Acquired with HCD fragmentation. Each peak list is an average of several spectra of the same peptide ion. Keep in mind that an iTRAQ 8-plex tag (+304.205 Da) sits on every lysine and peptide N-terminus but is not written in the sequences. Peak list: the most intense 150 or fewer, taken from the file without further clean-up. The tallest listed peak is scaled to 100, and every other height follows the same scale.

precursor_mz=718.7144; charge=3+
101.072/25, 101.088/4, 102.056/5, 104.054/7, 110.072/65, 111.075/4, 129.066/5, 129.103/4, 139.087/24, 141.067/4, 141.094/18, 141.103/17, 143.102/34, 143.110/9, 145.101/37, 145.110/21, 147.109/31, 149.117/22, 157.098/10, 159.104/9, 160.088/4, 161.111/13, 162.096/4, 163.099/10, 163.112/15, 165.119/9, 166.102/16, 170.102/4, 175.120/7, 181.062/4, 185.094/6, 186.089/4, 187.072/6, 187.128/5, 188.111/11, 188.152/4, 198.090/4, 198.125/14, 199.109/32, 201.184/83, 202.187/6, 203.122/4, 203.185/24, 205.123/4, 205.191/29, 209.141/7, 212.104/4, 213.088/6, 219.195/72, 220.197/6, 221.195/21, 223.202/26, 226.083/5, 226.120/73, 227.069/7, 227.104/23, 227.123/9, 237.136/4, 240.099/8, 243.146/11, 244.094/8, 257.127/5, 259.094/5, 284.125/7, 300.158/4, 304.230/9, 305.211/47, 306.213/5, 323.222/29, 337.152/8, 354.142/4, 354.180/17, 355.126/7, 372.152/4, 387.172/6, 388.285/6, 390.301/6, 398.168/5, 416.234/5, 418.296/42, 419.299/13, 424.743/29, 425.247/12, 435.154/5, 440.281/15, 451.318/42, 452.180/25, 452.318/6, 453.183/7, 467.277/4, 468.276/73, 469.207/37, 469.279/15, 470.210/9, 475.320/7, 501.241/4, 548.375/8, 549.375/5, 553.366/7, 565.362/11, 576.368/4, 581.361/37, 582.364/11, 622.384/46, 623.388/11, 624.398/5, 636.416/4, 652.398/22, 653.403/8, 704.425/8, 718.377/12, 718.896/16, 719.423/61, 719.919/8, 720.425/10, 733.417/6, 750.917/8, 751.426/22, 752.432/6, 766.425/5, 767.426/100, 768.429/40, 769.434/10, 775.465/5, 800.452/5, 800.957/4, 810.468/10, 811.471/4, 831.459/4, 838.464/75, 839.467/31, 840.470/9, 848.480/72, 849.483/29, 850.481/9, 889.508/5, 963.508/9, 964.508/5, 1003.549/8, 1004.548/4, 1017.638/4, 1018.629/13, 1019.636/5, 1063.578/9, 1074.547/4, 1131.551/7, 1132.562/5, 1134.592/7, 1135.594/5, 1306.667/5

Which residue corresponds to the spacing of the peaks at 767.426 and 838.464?
Observed difference: 71.038. Matching residue: alanine (A). Residue mass: 71.037.

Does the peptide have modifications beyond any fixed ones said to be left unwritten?
No.

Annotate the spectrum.
451.318 y1
565.362 y2
622.384 y3
751.426 y4
848.480 y5
424.743 y5 2+
963.508 y6
468.276 b1
581.361 b2
652.398 b3
767.426 b4
838.464 b5
1063.578 b7
1306.667 b9
733.417 y4-H2O
831.459 y5-NH3
416.234 y5-NH3 2+
1074.547 y7-NH3
440.281 a1
553.366 a2
810.468 a5
284.125 internal DAP
300.158 internal LAD
354.180 internal PQQ
372.152 internal QQD
398.168 internal PEGN
469.207 internal PQQD
101.072 imm(Q)
102.056 imm(E)
305.211 whole tag
306.213 whole tag 13C
425.247 y5 2+ 13C
452.318 y1 13C
469.279 b1 13C
470.210 internal PQQD 13C
582.364 b2 13C
623.388 y3 13C
624.398 y3 13C2
653.403 b3 13C
752.432 y4 13C
768.429 b4 13C
769.434 b4 13C2
811.471 a5 13C
839.467 b5 13C
840.470 b5 13C2
849.483 y5 13C
850.481 y5 13C2
964.508 y6 13C

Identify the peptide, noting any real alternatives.
1. YLADAPQQDPEGNK (99%)